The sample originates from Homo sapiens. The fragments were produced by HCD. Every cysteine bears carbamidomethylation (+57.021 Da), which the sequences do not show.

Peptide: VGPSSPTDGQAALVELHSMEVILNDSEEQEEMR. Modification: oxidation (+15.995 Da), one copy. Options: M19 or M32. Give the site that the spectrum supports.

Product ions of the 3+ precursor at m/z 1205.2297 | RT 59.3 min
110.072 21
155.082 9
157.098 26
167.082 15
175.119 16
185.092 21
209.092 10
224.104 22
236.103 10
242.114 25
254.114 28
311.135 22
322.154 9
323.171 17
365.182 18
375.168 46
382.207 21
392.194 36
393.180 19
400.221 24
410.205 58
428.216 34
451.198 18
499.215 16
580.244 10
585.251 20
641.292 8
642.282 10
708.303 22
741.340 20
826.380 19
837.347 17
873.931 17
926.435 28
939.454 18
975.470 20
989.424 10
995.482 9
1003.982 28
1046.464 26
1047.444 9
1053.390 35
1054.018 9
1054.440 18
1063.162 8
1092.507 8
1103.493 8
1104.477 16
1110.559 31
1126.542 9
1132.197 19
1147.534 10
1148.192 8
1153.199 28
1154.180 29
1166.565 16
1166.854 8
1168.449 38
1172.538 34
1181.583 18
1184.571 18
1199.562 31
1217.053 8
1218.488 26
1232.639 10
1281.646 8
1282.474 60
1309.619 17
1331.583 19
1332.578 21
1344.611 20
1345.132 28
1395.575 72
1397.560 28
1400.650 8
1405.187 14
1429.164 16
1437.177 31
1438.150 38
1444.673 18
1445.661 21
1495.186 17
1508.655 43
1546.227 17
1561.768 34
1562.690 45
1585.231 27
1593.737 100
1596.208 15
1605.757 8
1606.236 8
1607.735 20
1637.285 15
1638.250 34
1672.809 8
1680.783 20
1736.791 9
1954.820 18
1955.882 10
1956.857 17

The modified site is M32, giving VGPSSPTDGQAALVELHSMEVILNDSEEQEEM[Oxidation]R. A fit to y10+ at 1282.474, y11+ at 1395.575 and y12+ at 1508.655 is obtained with M32 and not with M19.

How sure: very strong
Assignments: 110.072 (immonium H), 155.082 (internal GP), 157.098 (b2+), 167.082 (internal PS-H2O), 175.119 (y1+), 185.092 (internal PS), 224.104 (internal GPS-H2O), 242.114 (internal GPS), 322.154 (y2+), 323.171 (b4-H2O+), 400.221 (a5+), 410.205 (b5-H2O+), 428.216 (b5+), 451.198 (y3+), 499.215 (internal PTDGQ), 580.244 (y4+), 585.251 (internal PSSPTD), 708.303 (y5+), 741.340 (b8+), 837.347 (y6+), 873.931 (b18++), 926.435 (b10+), 939.454 (b19++), 989.424 (y8-CH4SO+), 995.482 (b20-NH3++), 1003.982 (b20++), 1046.464 (y17++), 1153.199 (y31+++), 1168.449 (y9+), 1181.583 (b13+), 1199.562 (prec-NH3+++), 1217.053 (y20++), 1218.488 (y10-CH4SO+), 1282.474 (y10+), 1331.583 (y11-CH4SO+), 1332.578 (y11-CH4SO+ M+1), 1344.611 (y23++), 1395.575 (y11+), 1437.177 (y25++), 1444.673 (b28-H2O++), 1508.655 (y12+), 1585.231 (y28-NH3++), 1593.737 (y28++), 1607.735 (y13+), 1638.250 (b31-NH3++), 1680.783 (y30++), 1736.791 (y14+), 1954.820 (y16+)